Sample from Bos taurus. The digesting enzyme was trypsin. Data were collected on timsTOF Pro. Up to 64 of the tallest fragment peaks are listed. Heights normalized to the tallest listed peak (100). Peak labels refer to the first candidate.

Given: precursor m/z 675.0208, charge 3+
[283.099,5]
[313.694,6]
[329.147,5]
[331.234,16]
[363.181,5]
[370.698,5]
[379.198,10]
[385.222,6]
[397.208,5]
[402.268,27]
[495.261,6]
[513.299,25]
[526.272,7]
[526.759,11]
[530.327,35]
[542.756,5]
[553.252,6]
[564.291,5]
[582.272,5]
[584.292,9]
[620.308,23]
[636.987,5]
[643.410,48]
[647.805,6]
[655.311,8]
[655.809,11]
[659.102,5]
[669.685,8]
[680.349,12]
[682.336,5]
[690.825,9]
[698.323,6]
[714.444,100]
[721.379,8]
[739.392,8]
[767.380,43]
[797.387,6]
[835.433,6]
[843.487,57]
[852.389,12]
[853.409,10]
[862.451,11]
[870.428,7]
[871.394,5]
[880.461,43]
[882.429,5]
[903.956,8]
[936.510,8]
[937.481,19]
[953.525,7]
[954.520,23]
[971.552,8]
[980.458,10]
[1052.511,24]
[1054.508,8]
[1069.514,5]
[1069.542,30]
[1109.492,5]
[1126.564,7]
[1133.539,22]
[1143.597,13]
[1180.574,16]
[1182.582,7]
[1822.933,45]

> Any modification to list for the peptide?
No.

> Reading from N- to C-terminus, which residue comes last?
Lysine, i.e. K.

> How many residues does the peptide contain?
Length: 19 residues.

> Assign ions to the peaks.
y3 +AIK at 331.234; y4 +A at 402.268; y5 +Q at 530.327; y6 +I at 643.410; y7 +A at 714.444; y8 +E at 843.487; y9 +Q at 971.552; y11 +GD at 1143.597; y17 at 1822.933; b6 at 620.308; b7 +F at 767.380; b8 +L at 880.461; b9 +G at 937.481; b10 +D at 1052.511; b10^2 at 526.759; b11 +Q at 1180.574; b12^2 +E at 655.311; b13^2 +A at 690.825; b17^2 at 882.429; y5-NH3 at 513.299; y6-NH3^2 at 313.694; y9-H2O at 953.525; y9-NH3 at 954.520; y10-NH3 at 1069.542; y11-NH3 at 1126.564; b8-H2O at 862.451; b11-NH3^2 at 582.272; internal QEA at 329.147; internal HQFL at 526.272; internal PHQFLG at 680.349; b12^2 iso1 at 655.809

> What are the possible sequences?
TVGPHQFLGDQEAIQAAIK (very high)

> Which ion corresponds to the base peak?
The peak at m/z 714.444 comes from y7, that is, the last 7 residues (AIQAAIK), charge 1+.

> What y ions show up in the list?
y3, y4, y5, y6, y7, y8, y9, y11 and y17.

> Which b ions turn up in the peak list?
b6, b7, b8, b9, b10, b11, b12, b13 and b17.

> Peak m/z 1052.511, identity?
m/z 1052.511 corresponds to b10, i.e. the first 10 residues (TVGPHQFLGD), charge 1+.